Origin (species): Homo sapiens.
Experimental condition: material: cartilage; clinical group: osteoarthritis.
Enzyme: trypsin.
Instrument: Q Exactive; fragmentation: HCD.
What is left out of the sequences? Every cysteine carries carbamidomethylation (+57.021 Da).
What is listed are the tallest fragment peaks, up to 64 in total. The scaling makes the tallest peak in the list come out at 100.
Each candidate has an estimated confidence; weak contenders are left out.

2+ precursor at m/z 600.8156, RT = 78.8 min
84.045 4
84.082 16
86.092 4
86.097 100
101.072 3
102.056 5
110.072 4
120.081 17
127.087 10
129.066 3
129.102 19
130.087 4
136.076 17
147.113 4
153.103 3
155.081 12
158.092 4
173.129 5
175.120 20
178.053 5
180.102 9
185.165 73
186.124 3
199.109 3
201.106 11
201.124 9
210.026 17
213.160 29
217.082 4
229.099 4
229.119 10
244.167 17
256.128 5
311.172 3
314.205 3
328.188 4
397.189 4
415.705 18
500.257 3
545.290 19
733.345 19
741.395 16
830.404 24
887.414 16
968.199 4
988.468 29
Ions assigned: 86.097 is imm(L/I) | 127.087 is internal-GP-CO | 155.081 is internal-GP | 158.092 is y1-NH3 | 173.129 is internal-VT-CO | 175.120 is y1 | 185.165 is a2 | 201.106 is internal-PM-CO | 201.124 is internal-VT | 213.160 is b2 | 229.099 is internal-PM | 256.128 is internal-TGP | 314.205 is b3 | 415.705 is y7²⁺ | 545.290 is y4 | 733.345 is y6 | 830.404 is y7 | 887.414 is y8 | 988.468 is y9
Candidate: LVTGPMGPCLR (firm, 99%)
Mods: only the fixed ones | Chemical formula: C51H89N15O14S2 | Calculated mass: 1199.6155 Da | Precursor mass error: +1.0 ppm | Matched intensity: 67% | Bond coverage: 6 of 10 | Protein match: Inter-alpha-trypsin inhibitor heavy chain H6 (ITIH6, Q6UXX5) | Precursor neutral mass: 1199.617 Da